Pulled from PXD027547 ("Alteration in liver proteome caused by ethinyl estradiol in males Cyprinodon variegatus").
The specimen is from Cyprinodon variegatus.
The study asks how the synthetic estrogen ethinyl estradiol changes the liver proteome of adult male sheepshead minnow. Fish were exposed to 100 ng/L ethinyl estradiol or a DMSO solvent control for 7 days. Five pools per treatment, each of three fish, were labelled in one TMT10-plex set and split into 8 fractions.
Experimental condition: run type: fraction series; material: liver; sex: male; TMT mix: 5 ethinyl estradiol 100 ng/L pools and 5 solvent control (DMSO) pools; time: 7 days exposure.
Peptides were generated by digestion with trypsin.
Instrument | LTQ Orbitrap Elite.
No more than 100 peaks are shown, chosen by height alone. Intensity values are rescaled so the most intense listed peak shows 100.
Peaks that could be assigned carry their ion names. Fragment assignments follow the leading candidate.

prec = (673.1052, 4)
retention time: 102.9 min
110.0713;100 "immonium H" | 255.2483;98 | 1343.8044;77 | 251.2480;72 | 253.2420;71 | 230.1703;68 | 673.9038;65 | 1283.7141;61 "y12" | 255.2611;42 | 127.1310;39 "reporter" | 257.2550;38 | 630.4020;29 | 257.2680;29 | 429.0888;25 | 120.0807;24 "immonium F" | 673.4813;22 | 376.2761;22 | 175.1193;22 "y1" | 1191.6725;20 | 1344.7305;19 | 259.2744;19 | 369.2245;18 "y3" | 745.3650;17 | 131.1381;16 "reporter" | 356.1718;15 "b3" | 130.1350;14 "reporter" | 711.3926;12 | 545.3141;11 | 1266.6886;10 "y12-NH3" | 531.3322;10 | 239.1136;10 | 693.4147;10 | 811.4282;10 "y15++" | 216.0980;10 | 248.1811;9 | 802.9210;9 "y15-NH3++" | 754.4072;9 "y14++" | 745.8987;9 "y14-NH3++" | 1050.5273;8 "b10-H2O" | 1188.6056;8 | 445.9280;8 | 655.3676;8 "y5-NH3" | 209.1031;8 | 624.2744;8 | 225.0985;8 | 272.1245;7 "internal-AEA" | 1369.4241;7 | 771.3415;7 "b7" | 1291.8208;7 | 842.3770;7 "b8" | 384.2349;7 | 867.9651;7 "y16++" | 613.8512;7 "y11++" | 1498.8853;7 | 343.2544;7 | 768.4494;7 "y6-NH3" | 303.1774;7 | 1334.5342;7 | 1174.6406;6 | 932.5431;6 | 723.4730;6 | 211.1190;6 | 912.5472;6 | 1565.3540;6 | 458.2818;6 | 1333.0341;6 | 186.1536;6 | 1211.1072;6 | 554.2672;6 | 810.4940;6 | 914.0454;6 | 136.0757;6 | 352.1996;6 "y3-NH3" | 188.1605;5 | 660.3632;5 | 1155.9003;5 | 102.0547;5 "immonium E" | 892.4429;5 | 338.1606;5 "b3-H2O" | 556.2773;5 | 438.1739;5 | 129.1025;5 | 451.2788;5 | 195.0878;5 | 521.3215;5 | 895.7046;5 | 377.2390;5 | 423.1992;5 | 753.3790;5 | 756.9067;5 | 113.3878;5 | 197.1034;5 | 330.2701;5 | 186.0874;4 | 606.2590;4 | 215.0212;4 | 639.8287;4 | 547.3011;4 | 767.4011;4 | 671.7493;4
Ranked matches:
1. FAHTNAEALLNSHGGEGVVLFRPPR: high, 90%
Modifications: none | Chemical formula: C120H185N37O34 | Monoisotopic mass: 2688.3885 Da | Matched intensity: 28% | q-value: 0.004 | Order not fixed by the main ion series: F1-H3, T4-E7, S12-H13, G15-R22